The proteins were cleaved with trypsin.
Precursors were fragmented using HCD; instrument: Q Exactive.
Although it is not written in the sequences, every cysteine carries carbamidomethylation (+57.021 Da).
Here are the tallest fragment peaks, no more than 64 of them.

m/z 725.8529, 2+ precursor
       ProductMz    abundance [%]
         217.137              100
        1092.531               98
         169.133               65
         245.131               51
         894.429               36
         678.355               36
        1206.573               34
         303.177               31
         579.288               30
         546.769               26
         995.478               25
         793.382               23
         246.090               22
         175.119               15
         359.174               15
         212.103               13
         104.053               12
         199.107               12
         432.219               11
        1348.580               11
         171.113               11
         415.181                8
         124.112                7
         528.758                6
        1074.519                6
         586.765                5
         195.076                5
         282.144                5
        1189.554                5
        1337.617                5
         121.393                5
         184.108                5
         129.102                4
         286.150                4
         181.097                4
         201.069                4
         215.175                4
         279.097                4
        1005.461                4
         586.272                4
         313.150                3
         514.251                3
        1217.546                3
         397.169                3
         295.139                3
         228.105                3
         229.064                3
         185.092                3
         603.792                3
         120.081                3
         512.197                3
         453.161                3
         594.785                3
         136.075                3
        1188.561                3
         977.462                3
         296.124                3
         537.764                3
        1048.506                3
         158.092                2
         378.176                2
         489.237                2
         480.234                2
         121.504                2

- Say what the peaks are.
  - y(1) +R, 175.12
- y(2) +Q, 303.18
- y(3) +E, 432.22
- y(4) +F, 579.29
- y(5) +V, 678.36
- y(6) +D, 793.38
- y(7) +T, 894.43
- y(8) +T, 995.48
- y(9) +P, 1092.53
- y(9)++, 546.77
- y(10) +N, 1206.57
- y(10)++, 603.79
- y(11) +M, 1337.62
- b(2) +IM, 245.13
- b(3) +N, 359.17
- y(1)-NH3, 158.09
- y(2)-NH3, 286.15
- y(8)-H2O, 977.46
- y(8)-H2O++, 489.24
- y(9)-H2O, 1074.52
- y(9)-H2O++, 537.76
- y(10)-H2O, 1188.56
- y(10)-NH3, 1189.55
- y(10)-H2O++, 594.79
- a(2), 217.14
- internal PT-CO, 171.11
- internal PT-H2O, 181.10
- internal NP-CO, 184.11
- internal PT, 199.11
- internal NP, 212.10
- internal MN, 246.09
- internal NPT-H2O, 295.14
- internal NPT, 313.15
- internal PTTD, 415.18
- internal PTTDV, 514.25
- imm M, 104.05
- imm F, 120.08

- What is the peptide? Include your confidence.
  #1 IMNPTTDVFEQR, 0.99

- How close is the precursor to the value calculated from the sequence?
  Theoretical m/z 725.8534; mass error -0.7 ppm.

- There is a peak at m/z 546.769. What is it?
  The annotation at m/z 546.769 is y(9)++, which stands for the last 9 residues (PTTDVFEQR), charge 2+.

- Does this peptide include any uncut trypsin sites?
  No missed cleavages.